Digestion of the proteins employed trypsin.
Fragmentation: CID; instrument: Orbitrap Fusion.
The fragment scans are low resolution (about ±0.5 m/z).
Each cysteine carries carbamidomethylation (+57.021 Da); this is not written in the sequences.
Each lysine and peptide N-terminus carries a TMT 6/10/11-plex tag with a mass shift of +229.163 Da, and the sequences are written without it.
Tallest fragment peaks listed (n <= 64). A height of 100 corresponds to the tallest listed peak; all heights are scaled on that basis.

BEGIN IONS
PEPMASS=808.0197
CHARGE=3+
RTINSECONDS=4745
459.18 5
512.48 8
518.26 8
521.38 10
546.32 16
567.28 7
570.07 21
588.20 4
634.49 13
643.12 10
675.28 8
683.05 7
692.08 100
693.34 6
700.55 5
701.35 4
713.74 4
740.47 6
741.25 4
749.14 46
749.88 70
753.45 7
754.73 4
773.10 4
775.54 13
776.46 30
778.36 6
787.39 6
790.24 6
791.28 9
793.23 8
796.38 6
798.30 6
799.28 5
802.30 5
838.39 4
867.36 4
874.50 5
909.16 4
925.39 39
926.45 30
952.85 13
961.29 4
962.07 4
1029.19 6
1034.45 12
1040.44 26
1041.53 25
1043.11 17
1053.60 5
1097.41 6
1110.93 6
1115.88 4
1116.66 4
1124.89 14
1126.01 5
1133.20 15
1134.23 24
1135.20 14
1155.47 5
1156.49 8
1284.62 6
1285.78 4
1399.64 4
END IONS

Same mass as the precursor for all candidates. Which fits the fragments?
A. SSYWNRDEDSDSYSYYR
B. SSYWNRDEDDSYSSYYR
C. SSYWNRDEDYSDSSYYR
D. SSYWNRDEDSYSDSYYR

The answer is B. Matched b and y ion counts: 21 for A, 25 for B, 23 for C and 20 for D.

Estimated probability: 99%
Interpreted peaks: {"567.28": "b3", "588.20": "y4", "634.49": "b8²⁺", "643.12": "y10²⁺", "675.28": "y5", "692.08": "b9²⁺", "700.55": "y11²⁺", "749.14": "b10²⁺", "753.45": "b4", "778.36": "y12²⁺", "793.23": "b11²⁺", "838.39": "y6", "867.36": "b5", "874.50": "b12²⁺", "925.39": "y7", "952.85": "b14-NH3²⁺ or b14-H2O²⁺", "1040.44": "y8", "1043.11": "b15²⁺", "1053.60": "y16²⁺", "1124.89": "b16²⁺", "1155.47": "y9", "1284.62": "y10", "1285.78": "y10 isotope", "1399.64": "y11"}